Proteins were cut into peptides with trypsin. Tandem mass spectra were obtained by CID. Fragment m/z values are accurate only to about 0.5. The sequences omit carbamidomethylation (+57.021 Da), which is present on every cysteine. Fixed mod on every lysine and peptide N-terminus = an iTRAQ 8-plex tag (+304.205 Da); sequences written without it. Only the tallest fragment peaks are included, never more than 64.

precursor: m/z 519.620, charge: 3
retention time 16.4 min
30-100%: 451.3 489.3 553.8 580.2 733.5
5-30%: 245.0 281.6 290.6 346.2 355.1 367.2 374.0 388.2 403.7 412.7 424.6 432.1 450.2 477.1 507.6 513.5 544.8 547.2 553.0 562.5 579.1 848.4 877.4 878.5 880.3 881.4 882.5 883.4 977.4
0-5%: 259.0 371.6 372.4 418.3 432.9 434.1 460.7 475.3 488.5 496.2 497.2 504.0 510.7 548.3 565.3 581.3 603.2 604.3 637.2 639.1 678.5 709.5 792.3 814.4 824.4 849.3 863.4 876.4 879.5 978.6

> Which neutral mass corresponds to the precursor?
Take the m/z, subtract 1.00728, multiply what remains by 3, and you get 1555.838 Da.

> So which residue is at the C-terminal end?
Lysine, symbol K.

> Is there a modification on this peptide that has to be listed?
No, nothing to report.

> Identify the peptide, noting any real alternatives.
- ELWDEEK: 99%

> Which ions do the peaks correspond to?
451.3 y(1)
580.2 y(2)
290.6 y(2)++
709.5 y(3)
355.1 y(3)++
824.4 y(4)
412.7 y(4)++
434.1 b(1)
547.2 b(2)
733.5 b(3)
367.2 b(3)++
848.4 b(4)
424.6 b(4)++
977.4 b(5)
489.3 b(5)++
553.8 b(6)++
403.7 y(4)-H2O++
544.8 b(6)-H2O++
548.3 b(2) isotope
581.3 y(2) isotope
849.3 b(4) isotope
978.6 b(5) isotope

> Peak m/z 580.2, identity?
m/z 580.2, ion y(2), the last 2 residues (EK), charge 1+.

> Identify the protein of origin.
Oxysterol-binding protein homolog 4 (KES1, P35844), residues 424 to 430.

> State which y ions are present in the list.
y1, y2, y3 and y4.

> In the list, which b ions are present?
b1, b2, b3, b4, b5 and b6.